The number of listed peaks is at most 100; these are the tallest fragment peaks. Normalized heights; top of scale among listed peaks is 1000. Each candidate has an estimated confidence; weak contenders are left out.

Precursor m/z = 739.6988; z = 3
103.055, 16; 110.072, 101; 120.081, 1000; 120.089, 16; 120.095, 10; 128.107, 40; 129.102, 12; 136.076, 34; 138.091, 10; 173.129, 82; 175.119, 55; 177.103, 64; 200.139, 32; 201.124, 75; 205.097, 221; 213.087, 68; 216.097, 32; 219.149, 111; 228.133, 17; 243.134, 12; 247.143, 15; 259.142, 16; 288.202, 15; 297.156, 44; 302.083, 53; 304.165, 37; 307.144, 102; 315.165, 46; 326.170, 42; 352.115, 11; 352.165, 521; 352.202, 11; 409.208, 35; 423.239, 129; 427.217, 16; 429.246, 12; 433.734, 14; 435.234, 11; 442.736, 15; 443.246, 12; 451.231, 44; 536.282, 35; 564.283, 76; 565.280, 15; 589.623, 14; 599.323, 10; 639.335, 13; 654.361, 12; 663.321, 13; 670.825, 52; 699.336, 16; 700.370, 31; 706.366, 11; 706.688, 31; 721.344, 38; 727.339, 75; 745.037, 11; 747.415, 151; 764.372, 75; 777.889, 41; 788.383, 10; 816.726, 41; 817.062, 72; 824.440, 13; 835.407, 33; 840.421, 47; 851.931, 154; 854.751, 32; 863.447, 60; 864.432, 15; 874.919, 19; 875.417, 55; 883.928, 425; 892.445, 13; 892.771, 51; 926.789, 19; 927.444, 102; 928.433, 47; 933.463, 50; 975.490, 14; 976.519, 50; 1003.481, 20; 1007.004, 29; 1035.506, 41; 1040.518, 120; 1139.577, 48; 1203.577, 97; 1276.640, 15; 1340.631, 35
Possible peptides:
- FGFVPDLTHYLYTNNM[Oxidation]LR - 99%
PTMs: oxidation on M16; Mass error: +1.0 ppm; Matched intensity: 73%; Cleavages seen: 16 of 17; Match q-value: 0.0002; Neutral mass: 2216.075 Da; Residues the ladder does not order: none
Peaks accounted for: 120.081 [imm F] | 352.165 [b3] | 883.928 [y14++] | 205.097 [b2] | 851.931 [y14-CH4SO++] | 423.239 [a4] | 1040.518 [y8] | 219.149 [internal-FV-CO] | 927.444 [y7] | 110.072 [imm H] | 1203.577 [y9] | 727.339 [internal-PDLTHY] | 764.372 [y6] | 213.087 [internal-PD] | 177.103 [a2] | 875.417 [y14-NH3++] | 175.119 [y1] | 670.825 [y10++] | 933.463 [y15++] | 976.519 [y8-CH4SO] | 1139.577 [y9-CH4SO] | 451.231 [b4] | 326.170 [internal-PDL] | 777.889 [b13++] | 1035.506 [y17++] | 721.344 [y11++] | 304.165 [internal-GFV] | 1340.631 [y10] | 136.076 [imm Y] | 835.407 [y13++] | 216.097 [internal-TN] | 700.370 [y6-CH4SO] | 1007.004 [y16++] | 874.919 [y14-H2O++] | 427.217 [internal-PDLT] | 1276.640 [y10-CH4SO] | 247.143 [internal-FV] | 288.202 [y2] | 663.321 [b6] | 435.234 [y3] | 599.323 [y5-CH4SO]

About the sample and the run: This sample is of Arabidopsis thaliana origin. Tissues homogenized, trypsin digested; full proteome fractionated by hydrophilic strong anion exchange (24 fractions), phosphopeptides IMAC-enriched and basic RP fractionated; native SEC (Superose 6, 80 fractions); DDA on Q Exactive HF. Recorded for this sample: strain: Columbia-0; genotype: wild type. The proteins underwent trypsin digestion. Measured on Q Exactive HF (HCD).